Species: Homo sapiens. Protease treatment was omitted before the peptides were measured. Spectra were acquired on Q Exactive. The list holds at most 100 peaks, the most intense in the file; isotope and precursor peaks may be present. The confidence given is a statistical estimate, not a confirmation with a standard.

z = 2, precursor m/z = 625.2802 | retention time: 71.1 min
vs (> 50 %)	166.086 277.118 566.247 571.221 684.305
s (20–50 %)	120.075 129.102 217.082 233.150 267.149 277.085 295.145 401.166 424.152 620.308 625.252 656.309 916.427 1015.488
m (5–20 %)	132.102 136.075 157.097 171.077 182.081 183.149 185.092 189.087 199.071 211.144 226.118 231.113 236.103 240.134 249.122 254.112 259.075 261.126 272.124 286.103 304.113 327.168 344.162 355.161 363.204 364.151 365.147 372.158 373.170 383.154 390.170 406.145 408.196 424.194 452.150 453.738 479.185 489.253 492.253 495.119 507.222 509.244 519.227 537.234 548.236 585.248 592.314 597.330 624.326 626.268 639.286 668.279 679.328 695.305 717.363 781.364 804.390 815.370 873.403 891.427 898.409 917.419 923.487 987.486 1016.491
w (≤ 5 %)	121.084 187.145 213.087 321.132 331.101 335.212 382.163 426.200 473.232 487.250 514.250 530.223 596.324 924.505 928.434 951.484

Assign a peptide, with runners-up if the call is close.
FFEM(+15.99)LPSSEF
How sure: very high, 99%

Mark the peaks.
y1 at 166.086, y3 at 382.163, y5 at 566.247, y6 at 679.328, b2 at 295.145, b3 at 424.194, b4 at 571.221, b5 at 684.305, b6 at 781.364, y2-H2O at 277.118, y3-H2O at 364.151, y5-H2O at 548.236, b4-CH4SO at 507.222, b5-CH4SO at 620.308, b6-CH4SO at 717.363, b7-CH4SO at 804.390, b8-CH4SO at 891.427, a2 at 267.149, a5 at 656.309, PSS-H2O internal at 254.112, PSS internal at 272.124, SSE-H2O internal at 286.103, SSE internal at 304.113, EM(+15.99)L-H2O internal at 372.158, EM(+15.99)L internal at 390.170, PSSE internal at 401.166, FEM(+15.99)-H2O internal at 406.145, FEM(+15.99) internal at 424.152

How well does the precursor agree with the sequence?
The theoretical m/z is 625.2759, which gives an error of +6.9 ppm.